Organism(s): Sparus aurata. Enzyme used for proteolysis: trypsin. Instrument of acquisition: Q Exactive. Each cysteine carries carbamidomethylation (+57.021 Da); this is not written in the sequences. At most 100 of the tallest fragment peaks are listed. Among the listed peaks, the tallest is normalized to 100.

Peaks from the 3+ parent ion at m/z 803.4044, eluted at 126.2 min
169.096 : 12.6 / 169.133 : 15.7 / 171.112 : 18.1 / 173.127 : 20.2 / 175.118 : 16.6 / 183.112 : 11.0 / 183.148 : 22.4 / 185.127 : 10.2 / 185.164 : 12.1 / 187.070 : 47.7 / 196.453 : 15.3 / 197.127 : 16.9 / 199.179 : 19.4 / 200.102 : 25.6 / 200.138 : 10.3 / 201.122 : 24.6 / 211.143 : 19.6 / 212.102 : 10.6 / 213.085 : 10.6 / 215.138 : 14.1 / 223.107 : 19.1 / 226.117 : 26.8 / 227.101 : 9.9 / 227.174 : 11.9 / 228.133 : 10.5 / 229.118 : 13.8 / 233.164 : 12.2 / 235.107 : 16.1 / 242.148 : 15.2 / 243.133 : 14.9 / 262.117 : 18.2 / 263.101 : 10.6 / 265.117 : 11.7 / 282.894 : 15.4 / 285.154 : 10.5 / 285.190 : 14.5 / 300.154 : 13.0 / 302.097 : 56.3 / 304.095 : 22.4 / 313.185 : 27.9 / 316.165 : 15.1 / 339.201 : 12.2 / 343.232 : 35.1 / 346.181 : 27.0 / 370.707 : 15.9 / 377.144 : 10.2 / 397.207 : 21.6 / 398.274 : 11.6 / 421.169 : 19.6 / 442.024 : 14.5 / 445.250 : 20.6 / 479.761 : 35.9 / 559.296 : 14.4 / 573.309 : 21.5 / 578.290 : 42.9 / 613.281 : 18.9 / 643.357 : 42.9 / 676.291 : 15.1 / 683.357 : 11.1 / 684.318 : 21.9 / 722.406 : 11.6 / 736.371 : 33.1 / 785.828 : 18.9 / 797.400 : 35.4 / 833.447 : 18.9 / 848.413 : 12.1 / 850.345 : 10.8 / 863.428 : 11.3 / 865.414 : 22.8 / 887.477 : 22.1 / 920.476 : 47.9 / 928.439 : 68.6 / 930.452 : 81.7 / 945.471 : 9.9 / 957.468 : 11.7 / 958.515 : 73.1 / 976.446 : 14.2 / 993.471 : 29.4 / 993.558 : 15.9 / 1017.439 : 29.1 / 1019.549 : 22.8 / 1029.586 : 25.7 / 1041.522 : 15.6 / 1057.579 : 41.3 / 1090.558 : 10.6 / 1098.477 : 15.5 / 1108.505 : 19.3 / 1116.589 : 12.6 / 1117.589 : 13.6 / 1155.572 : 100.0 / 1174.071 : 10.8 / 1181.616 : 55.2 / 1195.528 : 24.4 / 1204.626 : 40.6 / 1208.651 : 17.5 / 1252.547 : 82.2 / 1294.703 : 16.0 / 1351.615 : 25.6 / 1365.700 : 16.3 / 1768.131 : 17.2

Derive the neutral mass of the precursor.
2407.191 Da, which is the difference m/z − 1.00728 multiplied by 3.

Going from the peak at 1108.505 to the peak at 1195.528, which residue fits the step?
With a residue mass of 87.032, serine (S) matches the gap of 87.023.

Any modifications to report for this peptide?
No reportable modification.

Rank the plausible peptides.
IREMIPFAVVGSDQEYQVNGR, probability 99%

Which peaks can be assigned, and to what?
175.118 [y1] | 316.165 [int(PFA)] | 346.181 [y3] | 370.707 [b6^2] | 421.169 [int(QEY)] | 445.250 [y4] | 479.761 [b8^2] | 573.309 [y5] | 643.357 [b5] | 722.406 [b6-H2O] | 736.371 [y6] | 797.400 [precursor-H2O^3] | 865.414 [y7] | 887.477 [b7] | 958.515 [b8] | 976.446 [y8-NH3] | 993.471 [y8] | 1029.586 [a9] | 1057.579 [b9] | 1108.505 [y9] | 1195.528 [y10] | 1252.547 [y11] | 1351.615 [y12]
Likely also present: DADFNIMLATDSYK [z=2] - 187.070 [b2] | 302.097 [b3] | 397.207 [y3] | 613.281 [y5] | 676.291 [b6] | 684.318 [y6] | 928.439 [y8] | 1041.522 [y9] | 1155.572 [y10]